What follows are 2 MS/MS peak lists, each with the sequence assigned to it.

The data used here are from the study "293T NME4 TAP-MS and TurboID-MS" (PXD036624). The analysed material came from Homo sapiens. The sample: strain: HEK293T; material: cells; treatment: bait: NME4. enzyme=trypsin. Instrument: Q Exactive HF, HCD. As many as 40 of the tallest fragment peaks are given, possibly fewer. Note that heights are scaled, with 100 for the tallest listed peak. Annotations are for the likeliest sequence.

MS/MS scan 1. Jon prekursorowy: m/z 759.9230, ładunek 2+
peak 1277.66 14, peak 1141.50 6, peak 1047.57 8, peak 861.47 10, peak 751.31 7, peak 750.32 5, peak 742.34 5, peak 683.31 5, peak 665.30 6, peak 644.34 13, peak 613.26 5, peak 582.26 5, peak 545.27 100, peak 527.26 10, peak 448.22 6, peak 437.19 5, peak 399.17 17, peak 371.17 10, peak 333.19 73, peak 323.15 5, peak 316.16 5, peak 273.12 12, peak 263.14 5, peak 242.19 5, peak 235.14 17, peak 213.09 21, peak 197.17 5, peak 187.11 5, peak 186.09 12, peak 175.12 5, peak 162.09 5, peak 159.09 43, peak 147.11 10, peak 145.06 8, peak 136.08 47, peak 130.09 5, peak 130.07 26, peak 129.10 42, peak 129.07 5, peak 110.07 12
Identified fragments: y1 +K at 147.11, y8 at 861.47, y10 +SV at 1047.57, y12 +TE at 1277.66, b2 +KI at 242.19, y1-H2O at 129.10, y1-NH3 at 130.09
Best hit: KITESVAETAQTIK
How sure: probable
Also possible: none found
Modified residues: none; Calculated monoisotopic mass: 1517.8301 Da; Explained intensity: 15%; Order not fixed by the main ion series: K1-I2, T3-E4, S5-V6, A7-I13

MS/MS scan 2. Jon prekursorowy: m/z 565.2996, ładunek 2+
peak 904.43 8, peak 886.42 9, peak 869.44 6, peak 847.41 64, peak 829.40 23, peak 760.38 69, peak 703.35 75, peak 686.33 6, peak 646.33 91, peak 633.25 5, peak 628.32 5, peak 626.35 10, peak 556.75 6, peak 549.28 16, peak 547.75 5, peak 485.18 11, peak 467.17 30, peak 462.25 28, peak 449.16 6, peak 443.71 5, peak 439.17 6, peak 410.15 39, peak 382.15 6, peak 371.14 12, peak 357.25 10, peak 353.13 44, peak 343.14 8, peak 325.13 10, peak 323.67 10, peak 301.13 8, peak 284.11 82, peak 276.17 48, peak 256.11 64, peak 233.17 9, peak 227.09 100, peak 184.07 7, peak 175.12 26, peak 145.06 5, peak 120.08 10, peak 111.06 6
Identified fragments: y3 +PLK at 357.25, y6 +PGD at 626.35, y8 +DQ at 869.44, a2 at 233.17, imm. F at 120.08
Best hit: LFDQPGDPLK
How sure: probable
Also possible: none found
Modified residues: none; Calculated monoisotopic mass: 1128.5815 Da; Explained intensity: 5%; Order not fixed by the main ion series: L1-F2, D3-Q4, P5-D7, P8-K10